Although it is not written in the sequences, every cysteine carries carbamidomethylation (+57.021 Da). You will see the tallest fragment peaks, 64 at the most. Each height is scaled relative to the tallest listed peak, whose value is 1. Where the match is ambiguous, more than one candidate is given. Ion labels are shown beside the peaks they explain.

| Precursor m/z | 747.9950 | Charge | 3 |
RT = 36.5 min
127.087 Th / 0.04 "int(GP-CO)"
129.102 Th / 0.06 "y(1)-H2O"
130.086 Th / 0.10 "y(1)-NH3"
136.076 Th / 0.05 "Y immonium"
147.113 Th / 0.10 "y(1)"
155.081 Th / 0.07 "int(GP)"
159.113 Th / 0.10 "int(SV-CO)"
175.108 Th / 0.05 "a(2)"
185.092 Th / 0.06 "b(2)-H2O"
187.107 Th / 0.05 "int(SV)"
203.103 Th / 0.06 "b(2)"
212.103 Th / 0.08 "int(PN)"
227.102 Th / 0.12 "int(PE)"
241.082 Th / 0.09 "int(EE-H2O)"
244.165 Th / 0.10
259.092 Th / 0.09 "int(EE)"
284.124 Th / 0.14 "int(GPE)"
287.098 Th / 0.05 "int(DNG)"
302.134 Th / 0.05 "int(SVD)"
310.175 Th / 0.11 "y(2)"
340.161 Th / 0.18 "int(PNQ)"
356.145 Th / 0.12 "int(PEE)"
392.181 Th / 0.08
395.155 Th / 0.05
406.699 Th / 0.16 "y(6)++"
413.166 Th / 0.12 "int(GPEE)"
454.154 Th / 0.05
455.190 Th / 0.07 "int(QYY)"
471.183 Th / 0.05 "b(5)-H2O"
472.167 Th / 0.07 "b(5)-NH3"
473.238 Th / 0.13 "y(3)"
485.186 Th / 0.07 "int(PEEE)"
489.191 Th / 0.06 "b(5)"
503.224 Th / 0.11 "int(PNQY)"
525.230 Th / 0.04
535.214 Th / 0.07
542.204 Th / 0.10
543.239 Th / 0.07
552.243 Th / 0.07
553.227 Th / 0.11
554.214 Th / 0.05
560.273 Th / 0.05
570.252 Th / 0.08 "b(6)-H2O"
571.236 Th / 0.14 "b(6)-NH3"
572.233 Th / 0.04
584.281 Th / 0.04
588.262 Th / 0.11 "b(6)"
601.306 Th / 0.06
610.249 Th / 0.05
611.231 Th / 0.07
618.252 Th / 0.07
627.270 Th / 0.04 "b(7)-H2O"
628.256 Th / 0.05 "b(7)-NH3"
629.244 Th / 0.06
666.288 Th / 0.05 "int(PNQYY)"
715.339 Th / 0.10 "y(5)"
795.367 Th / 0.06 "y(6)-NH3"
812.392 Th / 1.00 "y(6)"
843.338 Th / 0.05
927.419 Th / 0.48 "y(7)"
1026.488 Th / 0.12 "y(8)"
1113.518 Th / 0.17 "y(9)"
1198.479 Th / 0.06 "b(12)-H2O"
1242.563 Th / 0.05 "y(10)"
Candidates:
* TTDNGVGPEEESVDPNQYYK | 99%
Monoisotopic mass: 2240.9710 Da
Mass error: -3.5 ppm
Source protein: Lysine--tRNA ligase (KARS1, Q15046)
Neutral mass: 2240.963 Da
Residues the ladder does not order: D3-G5, G7-E10, N16-Q17

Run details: Taxon: Homo sapiens. Tandem mass spectra were obtained by HCD.